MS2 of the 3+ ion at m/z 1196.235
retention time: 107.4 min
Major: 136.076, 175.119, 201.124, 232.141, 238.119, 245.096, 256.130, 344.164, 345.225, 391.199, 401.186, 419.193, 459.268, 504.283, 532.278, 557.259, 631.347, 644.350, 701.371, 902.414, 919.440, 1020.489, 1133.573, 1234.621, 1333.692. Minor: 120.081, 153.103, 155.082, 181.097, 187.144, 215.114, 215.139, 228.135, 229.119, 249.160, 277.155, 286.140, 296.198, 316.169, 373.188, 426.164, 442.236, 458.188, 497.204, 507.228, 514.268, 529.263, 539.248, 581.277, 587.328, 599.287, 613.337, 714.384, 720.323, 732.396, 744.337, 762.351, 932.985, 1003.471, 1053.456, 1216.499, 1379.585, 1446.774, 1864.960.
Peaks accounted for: 175.119: y1 +R, 232.141: y2 +G, 345.225: y3 +I, 459.268: y4 +N, 587.328: y5 +Q, 644.350: y6 +G, 701.371: y7 +G, 919.440: y8 +W(+31.99), 1020.489: y9 +T, 1133.573: y10 +I, 1234.621: y11 +T, 1333.692: y12 +V, 1446.774: y13 +I, 1864.960: y17, 932.985: y17++, 229.119: b2 +DL, 286.140: b3 +G, 458.188: b5 +DG, 557.259: b6 +V, 720.323: b7 +Y, 1053.456: b10 +GFE, 1379.585: b12 +YY, 215.114: y2-NH3, 902.414: y8-NH3, 1003.471: y9-NH3, 539.248: b6-H2O, 201.124: a2, 529.263: a6, 155.082: internal PG, 187.144: internal TI-CO, 215.139: internal TI, 228.135: internal NI, 238.119: internal PGT-H2O, 245.096: internal PM(+15.99), 249.160: internal YI-CO, 256.130: internal PGT, 277.155: internal YI, 344.164: internal PM(+15.99)V, 401.186: internal M(+15.99)VPG, 419.193: internal PGTY, 497.204: internal YGFE, 507.228: internal YPM(+15.99)V, 532.278: internal PGTYI, 599.287: internal PM(+15.99)VPGT, 631.347: internal PGTYIV, 120.081: immonium F, 136.076: immonium Y
Peptide: DLGDGVYGFEYYPM(+15.99)VPGTYIVTITW(+31.99)GGQNIGR
Certainty: good
Chemical formula: C164H236N38O51S
Explained intensity: 86%
Bond coverage: 21 of 31
Protein's organism: Homo sapiens
Order taken from the database: D1-L2, D4-G5, G8-E10, P13-V15, P16-Y19

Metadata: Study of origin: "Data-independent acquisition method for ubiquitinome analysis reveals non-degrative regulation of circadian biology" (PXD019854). Sample source (organism): Homo sapiens. Sample details: strain: U2OS; material: cells; treatment: MG132 (proteasome inhibitor); dose: 10 µM; time: 4 h; medium: DMEM with 10% fetal bovine serum; extract: diGly (K-ε-GG) antibody enrichment; fraction: pool P1. Protease for the digest: trypsin. Fragment spectra were generated by HCD and measured on Q Exactive.